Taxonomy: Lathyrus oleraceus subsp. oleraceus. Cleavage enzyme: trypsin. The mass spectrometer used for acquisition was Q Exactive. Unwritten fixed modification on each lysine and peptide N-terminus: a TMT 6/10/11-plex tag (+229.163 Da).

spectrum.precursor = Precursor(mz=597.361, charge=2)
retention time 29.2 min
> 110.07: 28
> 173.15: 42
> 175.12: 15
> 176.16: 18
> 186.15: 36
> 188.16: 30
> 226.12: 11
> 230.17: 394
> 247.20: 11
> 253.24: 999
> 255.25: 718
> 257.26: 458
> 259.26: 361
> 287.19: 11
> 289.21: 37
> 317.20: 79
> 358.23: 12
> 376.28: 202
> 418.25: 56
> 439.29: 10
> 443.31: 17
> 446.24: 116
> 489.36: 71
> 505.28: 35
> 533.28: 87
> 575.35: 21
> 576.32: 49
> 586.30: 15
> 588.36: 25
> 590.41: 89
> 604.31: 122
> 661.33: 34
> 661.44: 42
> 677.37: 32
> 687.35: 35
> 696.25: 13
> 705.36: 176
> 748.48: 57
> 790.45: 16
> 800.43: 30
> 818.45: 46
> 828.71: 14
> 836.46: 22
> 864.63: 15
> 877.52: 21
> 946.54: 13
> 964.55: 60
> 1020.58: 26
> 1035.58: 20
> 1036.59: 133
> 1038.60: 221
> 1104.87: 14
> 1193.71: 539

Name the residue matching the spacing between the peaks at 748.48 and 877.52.
Spacing 129.04 -> glutamate (E), residue mass 129.04.

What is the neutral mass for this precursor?
Applying (m/z − 1.00728) × 2 yields 1192.707 Da.

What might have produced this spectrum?
SESATIK (0.98)

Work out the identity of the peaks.
cleaved tag 230.17, a1 289.21, b1 317.20, y1 376.28, a2 418.25, b2 446.24, y2 489.36, a3 505.28, b3 533.28, a4 576.32, b4-18 586.30, precursor-18^2 588.36, y3 590.41, b4 604.31, y4 661.44, a5 677.37, b5-18 687.35, b5 705.36, y5 748.48, a6 790.45, b6-18 800.43, b6 818.45, y6 877.52, precursor 1193.71

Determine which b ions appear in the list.
b1, b2, b3, b4, b5 and b6.

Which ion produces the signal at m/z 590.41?
Peak at m/z 590.41, assigned y3: the last 3 residues (TIK), charge 1+.

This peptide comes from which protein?
Zinc finger ZPR1-type domain-containing protein (KIW84_061214, A0A9D4W1S6, Pisum sativum), residues 106 to 112 (not unique: other genes encoding it, 2).

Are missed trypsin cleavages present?
No site was missed.